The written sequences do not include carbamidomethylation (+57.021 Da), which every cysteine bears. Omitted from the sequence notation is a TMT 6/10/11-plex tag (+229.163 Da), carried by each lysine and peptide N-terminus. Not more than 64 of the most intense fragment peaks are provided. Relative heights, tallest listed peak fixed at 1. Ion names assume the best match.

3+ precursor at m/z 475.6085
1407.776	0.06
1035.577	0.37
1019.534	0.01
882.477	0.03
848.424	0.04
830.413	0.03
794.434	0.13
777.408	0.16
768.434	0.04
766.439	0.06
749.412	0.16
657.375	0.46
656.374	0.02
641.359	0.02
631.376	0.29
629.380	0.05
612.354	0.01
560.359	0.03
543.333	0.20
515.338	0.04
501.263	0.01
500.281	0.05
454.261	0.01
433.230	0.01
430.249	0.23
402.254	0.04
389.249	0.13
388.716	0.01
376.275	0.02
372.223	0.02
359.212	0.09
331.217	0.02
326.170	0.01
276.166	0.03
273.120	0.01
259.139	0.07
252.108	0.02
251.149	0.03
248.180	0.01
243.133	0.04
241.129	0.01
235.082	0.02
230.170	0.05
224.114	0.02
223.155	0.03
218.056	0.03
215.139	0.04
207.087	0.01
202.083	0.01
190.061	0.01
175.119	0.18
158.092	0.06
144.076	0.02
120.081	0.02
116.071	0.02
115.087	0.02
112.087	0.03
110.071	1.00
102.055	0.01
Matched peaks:
ion	m/z
y1 +R	175.119
y2 +T	276.166
y3 +L	389.249
y5 +LE	631.376
y6 +H	768.434
y7 +N	882.477
b1 +E	359.212
b2 +A	430.249
b3 +I	543.333
b4 +N	657.375
b5 +H	794.434
b6^2+ +L	454.261
y1-17	158.092
y2-17	259.139
y3-17	372.223
y4-18	500.281
y4-17	501.263
y7-17^2+	433.230
b5-17	777.408
b5-18^2+	388.716
b7-17	1019.534
a1	331.217
a2	402.254
a3	515.338
a4	629.380
a5	766.439
int(LT)	215.139
int(HL-28)	223.155
int(NH-28)	224.114
int(LE)	243.133
int(HL)	251.149
int(NH)	252.108
imm E	102.055
imm H	110.071
imm R-17	112.087
cleaved tag	230.170
Match: EAINHLELTR
How sure: almost certain
PTMs: only the fixed ones
Chemical formula: C59[13C]4H106N17[15N]O19
Theoretical neutral mass: 1423.7986 Da
Precursor error: +3.5 ppm
Explained intensity: 79%
Source protein: Uncharacterized protein (NEMVEDRAFT_v1g224378, A7TA44)
Residues whose order the peaks leave open: none

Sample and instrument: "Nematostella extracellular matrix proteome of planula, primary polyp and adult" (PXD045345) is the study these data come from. The biological material was derived from Nematostella vectensis. Sample details: material: decellularized mesoglea (extracellular matrix). Protein digestion was performed with trypsin. Run on Q Exactive.